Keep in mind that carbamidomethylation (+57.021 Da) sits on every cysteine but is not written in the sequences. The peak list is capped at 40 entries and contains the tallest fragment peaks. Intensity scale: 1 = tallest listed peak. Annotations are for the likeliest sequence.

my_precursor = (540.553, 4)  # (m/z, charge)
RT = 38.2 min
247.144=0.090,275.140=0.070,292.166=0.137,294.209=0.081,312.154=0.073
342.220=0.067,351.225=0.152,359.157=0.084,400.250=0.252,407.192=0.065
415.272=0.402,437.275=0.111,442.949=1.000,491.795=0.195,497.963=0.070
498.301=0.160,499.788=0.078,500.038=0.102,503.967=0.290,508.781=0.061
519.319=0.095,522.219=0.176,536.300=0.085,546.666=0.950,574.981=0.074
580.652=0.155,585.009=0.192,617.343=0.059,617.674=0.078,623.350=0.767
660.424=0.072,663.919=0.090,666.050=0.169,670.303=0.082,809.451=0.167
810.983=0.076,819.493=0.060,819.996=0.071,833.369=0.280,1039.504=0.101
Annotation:
y10+++	442.95
y13+++	546.67
y15+++	623.35
y6++	415.27
b7	833.37
y14+++	585.01
b4	522.22
y16+++	666.05
internal DLRL	498.30
b2	292.17
y16++++ 13C	500.04
y10++	663.92
prec-NH3++++	536.30
internal KDD	359.16
y4++	294.21
y16++++	499.79
y13-NH3++	810.98
internal DPV	312.15
y13++ 13C	820.00
b2-NH3	275.14
b3	407.19
y13++	819.49
Peptide call: YKDDPVDLRLDIERRKK
Conf.: 90%
Molecular formula: C94H159N29O29 | Theoretical neutral mass: 2158.1859 Da | Bonds covered: 7 of 16 | Source protein: Thyroid hormone receptor-associated protein 3 (THRAP3, Q9Y2W1) | Position in protein: 710-726 | Measured neutral mass: 2158.183 Da | Residues the ladder does not order: P5-D7, L8-D11, I12-E13, R14-K17

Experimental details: Origin (species): Homo sapiens. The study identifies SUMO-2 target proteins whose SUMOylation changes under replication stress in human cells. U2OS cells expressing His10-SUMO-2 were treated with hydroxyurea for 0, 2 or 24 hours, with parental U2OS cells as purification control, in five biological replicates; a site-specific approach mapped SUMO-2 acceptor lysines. Sample conditions: strain: U2OS; treatment: untreated; time: 0 h; extract: His10-SUMO-2 conjugate purification (denaturing). Protein digestion was performed with trypsin. Fragmentation was carried out by HCD.